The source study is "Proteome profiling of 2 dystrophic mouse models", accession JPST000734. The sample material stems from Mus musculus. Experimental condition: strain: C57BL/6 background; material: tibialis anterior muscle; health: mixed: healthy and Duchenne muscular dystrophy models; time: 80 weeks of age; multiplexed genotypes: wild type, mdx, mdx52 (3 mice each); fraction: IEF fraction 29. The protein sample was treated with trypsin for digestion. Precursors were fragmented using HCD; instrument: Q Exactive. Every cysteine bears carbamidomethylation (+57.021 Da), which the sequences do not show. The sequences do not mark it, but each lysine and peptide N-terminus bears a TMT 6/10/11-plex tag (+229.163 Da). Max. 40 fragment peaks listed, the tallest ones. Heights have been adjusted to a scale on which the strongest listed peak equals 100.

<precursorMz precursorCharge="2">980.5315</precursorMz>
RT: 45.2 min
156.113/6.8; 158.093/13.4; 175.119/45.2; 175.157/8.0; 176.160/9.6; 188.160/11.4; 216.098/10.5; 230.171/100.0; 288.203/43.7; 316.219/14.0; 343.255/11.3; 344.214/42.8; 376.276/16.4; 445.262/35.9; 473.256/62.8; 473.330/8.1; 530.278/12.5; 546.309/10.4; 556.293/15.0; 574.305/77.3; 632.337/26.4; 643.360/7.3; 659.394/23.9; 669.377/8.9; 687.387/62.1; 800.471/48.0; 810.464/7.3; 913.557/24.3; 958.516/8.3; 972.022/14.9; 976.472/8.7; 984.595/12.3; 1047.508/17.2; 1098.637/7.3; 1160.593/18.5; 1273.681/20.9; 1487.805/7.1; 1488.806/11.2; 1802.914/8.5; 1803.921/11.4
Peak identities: y1-NH3 (158.093) | y1 (175.119) | internal NT (216.098) | whole tag (230.171) | y2 (288.203) | a1 (316.219) | b1 (344.214) | a2 (445.262) | b2 (473.256) | a3 (546.309) | b3-H2O (556.293) | b3 (574.305) | y5 (632.337) | a4 (659.394) | b4-H2O (669.377) | b4 (687.387) | b5 (800.471) | b6 (913.557) | precursor-NH3++ (972.022) | y8 (976.472) | b7 (984.595) | y9 (1047.508) | b8 (1098.637) | y10 (1160.593) | y11 (1273.681) | y13 (1487.805) | y13 M+1 (1488.806)
Top hit: NETIILANTENTELR (0.99)
Modified residues: only the fixed ones | Theoretical neutral mass: 1959.0476 Da | Precursor mass error: +0.4 ppm | Intensity explained: 86% | Bond coverage: 11 of 14 | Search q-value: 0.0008 | Protein: Twinfilin-1 (Twf1, Q91YR1) | Location: 209-223 | Protein's organism: Mus musculus | Residues whose order the peaks leave open: T9-E10, N11-E13